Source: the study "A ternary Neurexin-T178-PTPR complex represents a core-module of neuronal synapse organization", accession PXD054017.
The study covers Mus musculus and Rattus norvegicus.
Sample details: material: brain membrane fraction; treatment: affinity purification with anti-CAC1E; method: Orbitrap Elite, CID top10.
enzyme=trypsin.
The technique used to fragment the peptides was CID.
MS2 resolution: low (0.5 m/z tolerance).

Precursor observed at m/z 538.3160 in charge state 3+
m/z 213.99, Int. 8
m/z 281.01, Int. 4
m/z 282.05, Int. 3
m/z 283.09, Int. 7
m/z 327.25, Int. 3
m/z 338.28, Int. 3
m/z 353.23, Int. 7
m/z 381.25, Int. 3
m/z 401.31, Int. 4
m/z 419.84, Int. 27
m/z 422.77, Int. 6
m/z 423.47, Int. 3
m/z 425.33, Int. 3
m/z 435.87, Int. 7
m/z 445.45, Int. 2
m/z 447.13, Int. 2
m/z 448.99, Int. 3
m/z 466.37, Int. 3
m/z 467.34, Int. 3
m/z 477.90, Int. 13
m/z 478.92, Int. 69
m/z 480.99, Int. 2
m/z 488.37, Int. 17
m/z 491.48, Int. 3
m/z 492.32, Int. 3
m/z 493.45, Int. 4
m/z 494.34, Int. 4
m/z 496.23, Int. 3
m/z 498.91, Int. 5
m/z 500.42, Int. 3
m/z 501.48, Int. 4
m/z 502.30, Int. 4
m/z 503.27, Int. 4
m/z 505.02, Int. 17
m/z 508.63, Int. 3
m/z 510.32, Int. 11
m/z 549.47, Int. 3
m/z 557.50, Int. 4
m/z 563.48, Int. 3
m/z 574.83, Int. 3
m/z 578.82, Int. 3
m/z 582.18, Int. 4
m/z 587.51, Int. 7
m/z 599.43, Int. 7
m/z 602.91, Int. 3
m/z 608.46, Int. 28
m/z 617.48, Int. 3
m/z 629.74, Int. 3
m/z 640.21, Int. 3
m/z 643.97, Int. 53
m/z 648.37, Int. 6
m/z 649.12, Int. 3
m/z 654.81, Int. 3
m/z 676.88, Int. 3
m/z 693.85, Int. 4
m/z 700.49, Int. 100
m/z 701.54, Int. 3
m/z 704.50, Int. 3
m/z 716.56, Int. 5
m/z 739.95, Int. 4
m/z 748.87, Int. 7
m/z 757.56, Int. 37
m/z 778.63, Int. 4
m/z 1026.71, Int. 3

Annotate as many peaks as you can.
b3+ = 327.25, y3+ = 401.31, y4+ = 488.37, b9-H2O++ = 505.02, b5-NH3+ = 510.32, y5+ = 587.51, y10++ = 608.46, y11++ = 643.97, y12++ = 700.49, y6+ = 716.56, y13++ = 757.56, b9+ = 1026.71

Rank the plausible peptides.
VNLAELEKEVSILR [confident]

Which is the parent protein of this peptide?
Disheveled-associated activator of morphogenesis 2 (Daam2, Q80U19, Mus musculus), residues 920 to 933.